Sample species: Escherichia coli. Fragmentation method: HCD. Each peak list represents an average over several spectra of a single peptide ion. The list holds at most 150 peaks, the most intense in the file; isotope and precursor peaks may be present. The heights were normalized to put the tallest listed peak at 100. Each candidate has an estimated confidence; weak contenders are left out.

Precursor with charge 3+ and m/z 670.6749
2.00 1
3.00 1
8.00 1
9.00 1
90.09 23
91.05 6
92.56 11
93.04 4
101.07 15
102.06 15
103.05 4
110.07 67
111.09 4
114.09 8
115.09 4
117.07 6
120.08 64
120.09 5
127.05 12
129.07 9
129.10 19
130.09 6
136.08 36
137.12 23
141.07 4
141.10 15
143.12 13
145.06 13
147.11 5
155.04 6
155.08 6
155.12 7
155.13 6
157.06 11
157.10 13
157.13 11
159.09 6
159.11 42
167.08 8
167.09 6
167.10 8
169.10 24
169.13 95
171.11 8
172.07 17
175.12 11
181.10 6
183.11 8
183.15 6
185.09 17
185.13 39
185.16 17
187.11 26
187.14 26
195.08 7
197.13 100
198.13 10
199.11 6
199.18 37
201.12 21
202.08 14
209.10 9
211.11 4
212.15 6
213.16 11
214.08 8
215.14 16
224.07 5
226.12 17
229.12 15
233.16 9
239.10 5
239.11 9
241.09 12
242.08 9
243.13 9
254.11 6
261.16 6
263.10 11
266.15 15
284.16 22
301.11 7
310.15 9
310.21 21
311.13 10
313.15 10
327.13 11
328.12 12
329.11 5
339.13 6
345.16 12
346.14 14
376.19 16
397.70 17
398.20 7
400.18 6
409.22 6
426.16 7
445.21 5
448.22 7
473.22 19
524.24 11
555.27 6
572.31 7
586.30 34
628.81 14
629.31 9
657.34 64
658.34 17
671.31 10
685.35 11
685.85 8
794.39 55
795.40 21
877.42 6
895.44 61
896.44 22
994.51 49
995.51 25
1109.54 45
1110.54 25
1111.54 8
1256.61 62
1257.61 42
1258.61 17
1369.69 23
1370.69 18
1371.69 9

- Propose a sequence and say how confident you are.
  VSGNSPVIFDVTHALQC(cam)R(+10)
Assignment confidence: secure

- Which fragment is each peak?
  {"101.07": "Q immonium", "110.07": "H immonium", "117.07": "internal SG-CO", "120.08": "F immonium", "127.05": "internal SG-H2O", "145.06": "internal SG", "157.10": "internal SP-CO", "159.11": "a2", "167.08": "internal SP-H2O", "169.10": "b2-H2O", "169.13": "internal PV-CO", "172.07": "internal GN", "183.11": "internal VT-H2O", "185.09": "internal SP", "185.13": "y1", "185.16": "internal VI-CO", "187.11": "b2", "197.13": "internal PV", "198.13": "internal PV 13C", "201.12": "internal VT", "202.08": "internal NS", "209.10": "internal HA", "213.16": "internal VI", "226.12": "b3-H2O", "233.16": "internal IF-CO", "239.11": "internal TH", "261.16": "internal IF", "263.10": "internal FD", "266.15": "internal SPV-H2O", "284.16": "internal SPV", "310.15": "internal THA", "310.21": "internal PVI", "345.16": "y2", "346.14": "internal SGNS", "376.19": "internal IFD", "397.70": "y6++", "398.20": "internal NSPV", "409.22": "internal VTHA", "445.21": "b5", "448.22": "y7++", "473.22": "y3", "524.24": "b6-H2O", "555.27": "y9++", "572.31": "internal PVIFD", "586.30": "y4", "628.81": "y10++", "629.31": "y10++ 13C", "657.34": "y5", "658.34": "y5 13C", "685.35": "y11++", "685.85": "y11++ 13C", "794.39": "y6", "795.40": "y6 13C", "895.44": "y7", "896.44": "y7 13C", "994.51": "y8", "995.51": "y8 13C", "1109.54": "y9", "1110.54": "y9 13C", "1111.54": "y9 13C2", "1256.61": "y10", "1257.61": "y10 13C", "1258.61": "y10 13C2", "1369.69": "y11", "1370.69": "y11 13C", "1371.69": "y11 13C2"}

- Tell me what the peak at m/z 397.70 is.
  That's y6++ at m/z 397.70, in other words the last 6 residues (HALQCR), charge 2+.

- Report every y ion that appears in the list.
  y1, y2, y3, y4, y5, y6, y7, y8, y9, y10 and y11.

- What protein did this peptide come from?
  2-dehydro-3-deoxyphosphooctonate aldolase (kdsA, P0A715), residues 190 to 207.